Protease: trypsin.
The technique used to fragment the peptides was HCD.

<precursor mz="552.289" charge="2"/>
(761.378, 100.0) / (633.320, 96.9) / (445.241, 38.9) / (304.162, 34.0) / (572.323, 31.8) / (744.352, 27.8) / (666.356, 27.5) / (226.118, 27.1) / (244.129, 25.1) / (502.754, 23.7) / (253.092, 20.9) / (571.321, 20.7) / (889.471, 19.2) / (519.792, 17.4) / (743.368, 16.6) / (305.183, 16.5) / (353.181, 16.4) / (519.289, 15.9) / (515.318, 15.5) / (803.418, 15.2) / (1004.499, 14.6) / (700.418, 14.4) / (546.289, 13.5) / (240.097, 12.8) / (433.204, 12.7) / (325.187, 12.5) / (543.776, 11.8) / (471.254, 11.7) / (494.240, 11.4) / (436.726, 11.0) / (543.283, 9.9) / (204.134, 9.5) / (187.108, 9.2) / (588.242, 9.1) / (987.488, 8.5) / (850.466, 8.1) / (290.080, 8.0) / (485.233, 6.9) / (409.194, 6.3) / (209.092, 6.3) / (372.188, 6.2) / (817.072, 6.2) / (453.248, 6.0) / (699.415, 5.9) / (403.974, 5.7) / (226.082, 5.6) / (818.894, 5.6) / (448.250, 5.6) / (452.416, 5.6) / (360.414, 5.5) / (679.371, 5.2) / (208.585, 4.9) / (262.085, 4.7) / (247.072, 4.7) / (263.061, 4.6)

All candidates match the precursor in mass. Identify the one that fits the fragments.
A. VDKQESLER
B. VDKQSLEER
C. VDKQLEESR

Best fit: B
The counts of b and y ions that match are 8 for A, 10 for B and 7 for C.

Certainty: 99%
Peak assignments: 304.162 is y2, 433.204 is y3, 546.289 is y4, 633.320 is y5, 761.378 is y6, 889.471 is y7, 445.241 is y7^2+, 1004.499 is y8, 502.754 is y8^2+, 471.254 is b4, 743.368 is y6-H2O, 744.352 is y6-NH3, 372.188 is y6-H2O^2+, 436.726 is y7-NH3^2+, 494.240 is y8-NH3^2+, 325.187 is b3-H2O, 453.248 is b4-H2O, 187.108 is a2, 543.283 is precursor-H2O^2+, 543.776 is precursor-NH3^2+, 244.129 is internal DK